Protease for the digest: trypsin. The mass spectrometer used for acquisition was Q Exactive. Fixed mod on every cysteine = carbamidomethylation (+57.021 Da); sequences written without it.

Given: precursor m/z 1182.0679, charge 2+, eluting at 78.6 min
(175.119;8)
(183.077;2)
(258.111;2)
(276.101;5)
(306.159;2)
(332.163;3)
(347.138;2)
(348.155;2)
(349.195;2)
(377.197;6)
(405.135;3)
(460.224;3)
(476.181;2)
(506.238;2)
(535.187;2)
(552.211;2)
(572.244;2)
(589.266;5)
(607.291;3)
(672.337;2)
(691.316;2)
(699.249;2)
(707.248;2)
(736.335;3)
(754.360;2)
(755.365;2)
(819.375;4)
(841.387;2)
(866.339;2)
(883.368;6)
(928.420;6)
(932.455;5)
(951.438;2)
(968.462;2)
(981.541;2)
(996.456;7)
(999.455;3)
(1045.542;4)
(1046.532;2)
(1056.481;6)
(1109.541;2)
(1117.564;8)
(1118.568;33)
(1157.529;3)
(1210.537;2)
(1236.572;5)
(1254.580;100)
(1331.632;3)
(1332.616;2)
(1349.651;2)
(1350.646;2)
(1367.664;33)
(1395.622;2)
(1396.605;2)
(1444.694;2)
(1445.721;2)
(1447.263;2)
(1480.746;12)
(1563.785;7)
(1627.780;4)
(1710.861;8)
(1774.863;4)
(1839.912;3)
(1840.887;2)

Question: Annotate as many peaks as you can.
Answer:
  175.119 y1+
  258.111 int(QE)
  276.101 int(M(ox)Q)
  306.159 y2+
  332.163 b3+
  347.138 int(AM(ox)Q)
  377.197 y3+
  460.224 b4+
  476.181 int(AM(ox)QE)
  506.238 y4+
  552.211 int(M(ox)QEF)
  572.244 b5-NH3+
  589.266 b5+
  607.291 y5+
  672.337 b6-CH4SO+
  736.335 b6+
  754.360 y6+
  819.375 b7-CH4SO+
  841.387 y7+
  866.339 b7-NH3+
  883.368 b7+
  928.420 y8+
  932.455 b8-CH4SO+
  968.462 a8+
  996.456 b8+
  999.455 y9+
  1045.542 b9-CH4SO+
  1056.481 y10+
  1109.541 b9+
  1157.529 y11+
  1236.572 y12-H2O+
  1254.580 y12+
  1349.651 y13-H2O+
  1350.646 y13-NH3+
  1367.664 y13+
  1480.746 y14+
  1563.785 y15-CH4SO+
  1627.780 y15+
  1710.861 y16-CH4SO+
  1774.863 y16+

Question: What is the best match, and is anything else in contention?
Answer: LAM(ox)QEFM(ox)ILPTGASSFTEAMR, 90%

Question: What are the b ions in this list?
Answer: b3, b4, b5, b6, b7, b8 and b9.